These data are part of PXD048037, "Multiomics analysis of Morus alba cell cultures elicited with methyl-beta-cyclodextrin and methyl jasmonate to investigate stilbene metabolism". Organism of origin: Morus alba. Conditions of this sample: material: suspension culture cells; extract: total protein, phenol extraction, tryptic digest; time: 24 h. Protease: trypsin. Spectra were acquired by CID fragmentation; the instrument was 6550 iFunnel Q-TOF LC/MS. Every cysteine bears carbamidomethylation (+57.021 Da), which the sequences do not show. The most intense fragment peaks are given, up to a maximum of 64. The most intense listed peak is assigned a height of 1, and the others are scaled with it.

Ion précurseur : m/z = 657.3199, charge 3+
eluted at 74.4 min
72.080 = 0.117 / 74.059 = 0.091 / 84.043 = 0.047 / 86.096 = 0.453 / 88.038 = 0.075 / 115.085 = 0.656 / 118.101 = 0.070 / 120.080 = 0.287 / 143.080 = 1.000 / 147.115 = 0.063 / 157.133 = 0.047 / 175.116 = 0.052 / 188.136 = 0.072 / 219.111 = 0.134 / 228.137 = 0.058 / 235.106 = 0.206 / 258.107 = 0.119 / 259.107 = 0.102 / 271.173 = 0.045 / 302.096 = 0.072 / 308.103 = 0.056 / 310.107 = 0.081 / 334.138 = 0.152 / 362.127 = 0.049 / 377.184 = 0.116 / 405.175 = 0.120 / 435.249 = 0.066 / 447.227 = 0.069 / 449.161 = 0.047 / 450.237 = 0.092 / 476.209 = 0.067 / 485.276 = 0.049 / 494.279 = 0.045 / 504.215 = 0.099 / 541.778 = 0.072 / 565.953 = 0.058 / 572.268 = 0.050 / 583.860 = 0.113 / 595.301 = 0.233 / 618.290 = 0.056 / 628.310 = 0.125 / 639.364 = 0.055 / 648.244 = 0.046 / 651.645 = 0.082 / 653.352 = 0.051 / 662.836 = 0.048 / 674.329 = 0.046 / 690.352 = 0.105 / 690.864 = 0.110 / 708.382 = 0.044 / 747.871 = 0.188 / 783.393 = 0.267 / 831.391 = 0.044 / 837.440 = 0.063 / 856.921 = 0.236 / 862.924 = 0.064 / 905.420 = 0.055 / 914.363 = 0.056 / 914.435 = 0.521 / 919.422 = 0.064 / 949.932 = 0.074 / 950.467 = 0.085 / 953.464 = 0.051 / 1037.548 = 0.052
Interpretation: AADFADGELKDELFCIR
Confidence in the match: almost certain, 99%
PTMs: only the fixed ones
Theoretical neutral mass: 1968.9251 Da
Precursor mass error: +6.5 ppm
Intensity explained: 66%
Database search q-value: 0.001
Source protein: Ran-binding protein 1-b-like protein (L484_007590, W9RUR3)
Observed mass: 1968.938 Da
Order taken from the database: G7-D11, F14-I16
Ion assignments: 143.080 b2 | 115.085 a2 | 914.435 y15++ | 86.096 Imm-L/I | 120.080 Imm-F | 783.393 y13++ | 856.921 y14++ | 595.301 y4 | 747.871 y12++ | 334.138 int(ADF) | 219.111 int(FA) | 405.175 b4 | 258.107 b3 | 377.184 a4 | 690.352 y11++ | 651.645 prec-NH3+++ | 88.038 Imm-D | 949.932 y16++ | 302.096 int(DGE) | 476.209 b5 | 837.440 y6 | 905.420 y15-H2O++ | 175.116 y1 | 84.043 Imm-E-H2O | 271.173 y2-NH3 | 708.382 y5